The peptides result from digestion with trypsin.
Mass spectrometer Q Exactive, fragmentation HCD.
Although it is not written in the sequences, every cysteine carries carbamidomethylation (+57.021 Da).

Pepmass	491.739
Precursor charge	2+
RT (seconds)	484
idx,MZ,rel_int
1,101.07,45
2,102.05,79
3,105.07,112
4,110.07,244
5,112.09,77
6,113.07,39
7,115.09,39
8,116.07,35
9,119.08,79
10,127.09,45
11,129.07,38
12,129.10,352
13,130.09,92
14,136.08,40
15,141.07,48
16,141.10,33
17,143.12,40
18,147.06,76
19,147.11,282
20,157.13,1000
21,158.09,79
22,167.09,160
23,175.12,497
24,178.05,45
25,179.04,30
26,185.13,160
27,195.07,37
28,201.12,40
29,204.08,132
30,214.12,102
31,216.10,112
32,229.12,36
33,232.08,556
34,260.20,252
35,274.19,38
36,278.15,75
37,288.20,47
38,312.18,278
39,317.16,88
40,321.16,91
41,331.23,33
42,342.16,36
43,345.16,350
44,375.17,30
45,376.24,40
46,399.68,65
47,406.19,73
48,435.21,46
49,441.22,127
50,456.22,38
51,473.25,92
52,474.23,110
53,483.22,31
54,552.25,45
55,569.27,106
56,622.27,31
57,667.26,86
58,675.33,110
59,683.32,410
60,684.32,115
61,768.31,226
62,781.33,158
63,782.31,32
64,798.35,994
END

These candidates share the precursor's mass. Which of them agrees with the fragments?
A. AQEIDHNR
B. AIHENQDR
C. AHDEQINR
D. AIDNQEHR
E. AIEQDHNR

AIDNQEHR (D).

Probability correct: 99%
Assigned peaks:
ion	m/z
y1	175.12
y2	312.18
y3	441.22
y4	569.27
y5	683.32
y5++	342.16
y6	798.35
y6++	399.68
y7++	456.22
b2	185.13
y1-NH3	158.09
y4-NH3	552.25
y6-NH3	781.33
a2	157.13
parent-NH3++	483.22
internal-ID-CO	201.12
internal-ID	229.12
Imm-Q	101.07
Imm-E	102.05
Imm-H	110.07
Imm-R-NH3	112.09